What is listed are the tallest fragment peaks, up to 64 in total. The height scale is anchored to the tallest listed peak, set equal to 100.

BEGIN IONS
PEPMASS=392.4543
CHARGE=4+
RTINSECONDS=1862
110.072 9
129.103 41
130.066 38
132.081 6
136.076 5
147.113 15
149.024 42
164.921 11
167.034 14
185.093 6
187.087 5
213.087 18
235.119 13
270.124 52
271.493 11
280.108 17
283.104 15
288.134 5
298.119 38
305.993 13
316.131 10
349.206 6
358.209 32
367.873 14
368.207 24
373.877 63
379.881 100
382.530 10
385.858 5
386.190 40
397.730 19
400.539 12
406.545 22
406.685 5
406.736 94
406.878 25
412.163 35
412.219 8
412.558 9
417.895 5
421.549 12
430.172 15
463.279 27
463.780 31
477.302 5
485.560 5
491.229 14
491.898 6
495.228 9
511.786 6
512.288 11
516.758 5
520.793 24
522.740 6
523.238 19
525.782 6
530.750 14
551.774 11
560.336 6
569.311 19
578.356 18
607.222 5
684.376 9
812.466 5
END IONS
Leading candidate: EWNPDLPHTTTKK (99%)
Modified residues: none
Molecular formula: C70H107N19O22
Mass error: +2.7 ppm
Bonds covered: 9 of 12
Residues whose order the peaks leave open: E1-W2, T10-K12
Annotation:
ion	m/z
y10³⁺	379.881
y7²⁺	406.736
y1-H2O	129.103
b2-H2O	298.119
b3-H2O	412.163
y6²⁺	358.209
y8²⁺ iso1	463.780
y8²⁺	463.279
y9²⁺	520.793
y7-H2O²⁺	397.730
internal PD	213.087
y5	578.356
y1	147.113
b3	430.172
internal PH	235.119
y7³⁺	271.493
b2	316.131
b8²⁺	495.228
imm(H)	110.072
y9-H2O²⁺	511.786
internal PD-CO	185.093
y6-H2O²⁺	349.206
y5-H2O	560.336
y4	477.302
y11³⁺	417.895
y7	812.466
a2	288.134

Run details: The sample originates from Homo sapiens. Dissociation method: HCD.